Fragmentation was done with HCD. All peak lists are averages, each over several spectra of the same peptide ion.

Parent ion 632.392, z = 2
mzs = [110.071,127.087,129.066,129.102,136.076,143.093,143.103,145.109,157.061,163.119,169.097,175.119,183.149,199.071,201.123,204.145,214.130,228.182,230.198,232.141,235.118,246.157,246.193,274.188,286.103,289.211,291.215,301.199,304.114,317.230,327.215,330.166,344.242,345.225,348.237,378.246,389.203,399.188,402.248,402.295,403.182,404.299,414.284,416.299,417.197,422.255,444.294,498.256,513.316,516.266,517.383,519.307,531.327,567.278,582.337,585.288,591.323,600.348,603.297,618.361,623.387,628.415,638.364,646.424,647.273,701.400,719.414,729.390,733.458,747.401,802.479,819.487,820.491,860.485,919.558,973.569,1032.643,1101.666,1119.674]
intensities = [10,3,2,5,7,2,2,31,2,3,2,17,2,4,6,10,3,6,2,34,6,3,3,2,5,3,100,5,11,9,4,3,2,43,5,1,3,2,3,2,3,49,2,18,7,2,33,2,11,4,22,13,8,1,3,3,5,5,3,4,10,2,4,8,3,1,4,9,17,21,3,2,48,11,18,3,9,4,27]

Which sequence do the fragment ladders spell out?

Given a precursor m/z of 632.392 and a charge of 2+, the neutral mass equals 1262.769 Da.

Here is the y series, read from the C-terminus and starting from water plus a proton (19.018):
y1 291.215: +272.197 = K(+144.10)
y2 404.299: +113.084 = L/I
y3 517.383: +113.084 = L/I
y4 646.424: +129.041 = E
y5 733.458: +87.034 = S
y6 820.491: +87.033 = S
y7 919.558: +99.067 = V
y8 1032.643: +113.085 = L/I
From: last y ion; to: whole peptide (MH+); difference: 231.13 = S with the terminal +144.10

For the b series, read from the N-terminus and start from a proton (1.007):
b1 232.141: +231.134 = S with the terminal +144.10
b2 345.225: +113.084 = L/I
b3 444.294: +99.069 = V
b4 531.327: +87.033 = S
b5 618.361: +87.034 = S
b6 747.401: +129.040 = E
b7 860.485: +113.084 = L/I
b8 973.569: +113.084 = L/I
Subtracting water and the last b ion from MH+: 272.20 = K(+144.10)

Calculated mass 1262.769 Da; matched peptide [iTRAQ4plex]-SLVSSEIIK[iTRAQ4plex]. The mass differences alone cannot distinguish L from I.

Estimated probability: 0.99
Peak labels:
mz,ion
145.11,cleaved tag
204.15,a1
232.14,b1
274.19,y1-NH3
286.10,internal-SSE-H2O
291.22,y1
304.11,internal-SSE
317.23,a2
327.22,b2-H2O
330.17,internal-SEI
345.23,b2
403.18,internal-VSSE
404.30,y2
416.30,a3
417.20,internal-SSEI
444.29,b3
513.32,b4-H2O
517.38,y3
531.33,b4
600.35,b5-H2O
618.36,b5
623.39,precursor-H2O++
628.42,y4-H2O
646.42,y4
719.41,a6
729.39,b6-H2O
733.46,y5
747.40,b6
802.48,y6-H2O
820.49,y6
860.49,b7
919.56,y7
973.57,b8
1032.64,y8